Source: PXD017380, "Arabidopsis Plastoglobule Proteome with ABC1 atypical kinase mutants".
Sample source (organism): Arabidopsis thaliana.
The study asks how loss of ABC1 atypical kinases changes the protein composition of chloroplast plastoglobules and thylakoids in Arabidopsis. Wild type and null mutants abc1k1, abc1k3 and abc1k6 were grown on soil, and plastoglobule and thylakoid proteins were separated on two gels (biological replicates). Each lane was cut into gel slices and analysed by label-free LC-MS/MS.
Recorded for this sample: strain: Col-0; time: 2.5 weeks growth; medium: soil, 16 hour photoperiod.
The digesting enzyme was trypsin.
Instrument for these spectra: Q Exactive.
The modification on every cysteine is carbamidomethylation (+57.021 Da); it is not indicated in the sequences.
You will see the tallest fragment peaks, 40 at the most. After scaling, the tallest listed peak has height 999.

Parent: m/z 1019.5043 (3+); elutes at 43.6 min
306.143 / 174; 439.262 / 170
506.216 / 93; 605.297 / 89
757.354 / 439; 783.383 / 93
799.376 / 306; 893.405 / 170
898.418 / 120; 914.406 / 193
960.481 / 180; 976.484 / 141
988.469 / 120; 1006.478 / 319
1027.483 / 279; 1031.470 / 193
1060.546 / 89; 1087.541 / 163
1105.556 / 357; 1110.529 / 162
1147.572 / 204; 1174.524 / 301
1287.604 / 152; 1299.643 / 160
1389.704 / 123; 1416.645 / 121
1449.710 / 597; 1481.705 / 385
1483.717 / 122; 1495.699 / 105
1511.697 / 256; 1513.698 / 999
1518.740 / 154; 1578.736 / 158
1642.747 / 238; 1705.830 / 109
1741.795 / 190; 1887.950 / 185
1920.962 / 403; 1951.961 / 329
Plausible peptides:
1. YAAISQDSGLVPIVEPEIM(ox)LDGEH(ox)GIDR [unlikely, 35%]
2. anything else [likely, 65%]
Observed mass: 3055.491 Da
Annotation:
799.376	y(7)
914.406	y(8) +D
1027.483	y(9) +L
1174.524	y(10) +M(ox)
1287.604	y(11) +I
1416.645	y(12) +E
1513.698	y(13) +P
757.354	y(13)(2+)
1642.747	y(14) +E
1741.795	y(15) +V
1951.961	y(17) +PI
976.484	y(17)(2+)
306.143	b(3) +YAA
893.405	b(9)
1006.478	b(10) +L
1105.556	b(11) +V
1449.710	y(13)-64
1495.699	y(13)-18
1578.736	y(14)-64
1887.950	y(17)-64
988.469	b(10)-18
1087.541	b(11)-18